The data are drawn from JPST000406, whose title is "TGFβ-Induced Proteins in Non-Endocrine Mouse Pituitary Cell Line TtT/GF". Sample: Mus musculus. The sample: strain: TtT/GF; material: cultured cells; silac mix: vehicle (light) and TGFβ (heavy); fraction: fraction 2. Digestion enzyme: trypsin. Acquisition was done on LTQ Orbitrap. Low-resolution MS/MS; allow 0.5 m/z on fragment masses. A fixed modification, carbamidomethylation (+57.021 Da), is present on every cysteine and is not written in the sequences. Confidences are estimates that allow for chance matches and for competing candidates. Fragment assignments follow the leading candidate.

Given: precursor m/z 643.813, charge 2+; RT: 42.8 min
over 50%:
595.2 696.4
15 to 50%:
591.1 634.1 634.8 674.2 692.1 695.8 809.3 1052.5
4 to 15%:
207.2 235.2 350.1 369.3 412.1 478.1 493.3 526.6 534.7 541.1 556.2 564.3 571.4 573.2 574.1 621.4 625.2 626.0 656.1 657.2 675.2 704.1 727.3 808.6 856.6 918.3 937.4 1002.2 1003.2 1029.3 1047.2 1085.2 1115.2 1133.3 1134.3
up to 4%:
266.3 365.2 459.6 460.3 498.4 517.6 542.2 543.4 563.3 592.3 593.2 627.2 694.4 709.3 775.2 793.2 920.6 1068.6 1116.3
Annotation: 369.3 y_3 +ESK[+6.0201]; 595.2 y_5 +PE; 696.4 y_6 +T; 809.3 y_7 +L; 937.4 y_8 +Q; 1052.5 y_9 +D; 350.1 b_3 +SFD; 478.1 b_4 +Q; 591.1 b_5 +L; 692.1 b_6 +T; 918.3 b_8 +PE; 1047.2 b_9 +E; 1134.3 b_10 +S; 573.2 b_5-H2O; 574.1 b_5-NH3; 674.2 b_6-H2O; 1029.3 b_9-H2O; 634.8 precursor-H2O^2+
Call: SFDQLTPEESK[+6.0201]
Probability: 99%
Alternatives: none
Theoretical neutral mass: 1285.6133 Da
Bonds covered: 8 of 10
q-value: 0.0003
Protein: Calumenin (Calu, O35887)
Position in protein: 60-70
Organism: Mus musculus